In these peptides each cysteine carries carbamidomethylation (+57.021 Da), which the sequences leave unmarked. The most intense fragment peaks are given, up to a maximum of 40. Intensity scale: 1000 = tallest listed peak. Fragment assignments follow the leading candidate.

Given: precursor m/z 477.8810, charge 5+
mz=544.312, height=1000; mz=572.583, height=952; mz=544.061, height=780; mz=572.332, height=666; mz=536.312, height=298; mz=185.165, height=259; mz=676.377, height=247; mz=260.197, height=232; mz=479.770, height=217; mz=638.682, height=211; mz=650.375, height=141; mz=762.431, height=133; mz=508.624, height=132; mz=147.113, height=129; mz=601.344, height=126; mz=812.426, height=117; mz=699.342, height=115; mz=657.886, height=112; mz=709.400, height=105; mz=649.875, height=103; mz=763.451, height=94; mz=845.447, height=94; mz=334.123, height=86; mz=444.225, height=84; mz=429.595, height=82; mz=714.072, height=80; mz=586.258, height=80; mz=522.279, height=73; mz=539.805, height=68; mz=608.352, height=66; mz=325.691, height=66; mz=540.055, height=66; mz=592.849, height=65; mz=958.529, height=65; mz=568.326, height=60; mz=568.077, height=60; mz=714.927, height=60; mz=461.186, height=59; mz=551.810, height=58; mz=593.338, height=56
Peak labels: y1 +K = 147.113, y2 +L = 260.197, y7 = 845.447, y8 +I = 958.529, y8++ = 479.770, y9++ +L = 536.312, y10++ +L = 592.849, y11++ +N = 649.875, y13++ +PQ = 762.431, y13+++ = 508.624, b10++ = 601.344, b11++ +L = 657.886, b18+++ = 709.400, a2 = 185.165, int LHRD = 522.279, y11++ M+1 = 650.375
Sequences that fit:
  VLHRDLKPQNLLINERGELK 0.90
PTMs: none; Theoretical neutral mass: 2384.3652 Da; Intensity explained: 30%; Bonds covered: 8 of 19; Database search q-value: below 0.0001; Observed mass: 2384.369 Da

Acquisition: The study covers Homo sapiens and Mus musculus. Sample conditions: genotype: JMJD5 wild type. The sample was digested using trypsin. The spectra come from Orbitrap Fusion Lumos, and fragmentation was by HCD.